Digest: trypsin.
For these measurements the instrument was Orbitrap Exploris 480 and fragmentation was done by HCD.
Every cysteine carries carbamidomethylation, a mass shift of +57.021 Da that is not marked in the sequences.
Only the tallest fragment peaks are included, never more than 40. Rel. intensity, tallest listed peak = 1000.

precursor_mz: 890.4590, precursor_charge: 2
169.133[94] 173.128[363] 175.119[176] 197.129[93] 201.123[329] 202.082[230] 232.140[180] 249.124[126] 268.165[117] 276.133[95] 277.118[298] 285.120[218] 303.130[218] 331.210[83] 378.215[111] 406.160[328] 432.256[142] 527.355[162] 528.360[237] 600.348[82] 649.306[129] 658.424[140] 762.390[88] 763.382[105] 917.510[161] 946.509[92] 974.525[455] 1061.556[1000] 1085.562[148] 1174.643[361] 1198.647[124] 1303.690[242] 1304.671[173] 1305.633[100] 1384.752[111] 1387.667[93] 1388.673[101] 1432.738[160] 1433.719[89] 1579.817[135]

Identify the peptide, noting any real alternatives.
  TVFEEISGGSDILTVGR [99%]

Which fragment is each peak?
  175.119 y1
  232.140 y2
  331.210 y3
  432.256 y4
  658.424 y6
  917.510 y9
  974.525 y10
  1061.556 y11
  1174.643 y12
  1303.690 y13
  1432.738 y14
  1579.817 y15
  201.123 b2
  173.128 a2
  202.082 int. SGG
  249.124 int. FE-28
  277.118 int. FE
  406.160 int. FEE

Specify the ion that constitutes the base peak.
Peak at m/z 1061.556, assigned y11: the last 11 residues (SGGSDILTVGR), charge 1+.

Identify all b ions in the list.
b2.